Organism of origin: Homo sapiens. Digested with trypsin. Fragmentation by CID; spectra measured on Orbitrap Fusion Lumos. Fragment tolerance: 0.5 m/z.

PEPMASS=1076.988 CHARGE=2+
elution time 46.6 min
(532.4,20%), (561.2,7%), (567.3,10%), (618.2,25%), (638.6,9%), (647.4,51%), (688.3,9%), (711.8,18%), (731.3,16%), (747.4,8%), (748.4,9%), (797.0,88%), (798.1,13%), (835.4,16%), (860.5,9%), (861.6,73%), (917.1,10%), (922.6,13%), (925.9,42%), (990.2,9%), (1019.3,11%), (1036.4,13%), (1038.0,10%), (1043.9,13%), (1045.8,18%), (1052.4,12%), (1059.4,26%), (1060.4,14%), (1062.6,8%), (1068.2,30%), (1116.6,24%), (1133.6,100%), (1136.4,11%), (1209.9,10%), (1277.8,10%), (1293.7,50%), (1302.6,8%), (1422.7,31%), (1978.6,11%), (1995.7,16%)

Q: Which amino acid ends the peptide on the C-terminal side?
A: R, arginine.

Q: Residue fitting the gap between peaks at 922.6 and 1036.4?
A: Gap of 113.8 observed, consistent with residue mass 114.0 for asparagine (N).

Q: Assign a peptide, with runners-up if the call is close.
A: [+42.0106]-MEEEGLEC[+57.0215]PNSSSEK[+229.1629]R
Conf.: 99%
Next best: none in contention

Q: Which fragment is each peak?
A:
mz,ion
532.4,y2
748.4,y4
835.4,y5
922.6,y6
1036.4,y7
1133.6,y8
567.3,y8^2
1293.7,y9
647.4,y9^2
1422.7,y10
711.8,y10^2
797.0,y12^2
861.6,y13^2
925.9,y14^2
561.2,b4
618.2,b5
731.3,b6
860.5,b7
990.2,b15^2
1116.6,y8-NH3
917.1,y14-H2O^2
1068.2,prec-H2O^2

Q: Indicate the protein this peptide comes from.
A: Putative pre-mRNA-splicing factor ATP-dependent RNA helicase DHX32 (DHX32, Q7L7V1), residues 1 to 16.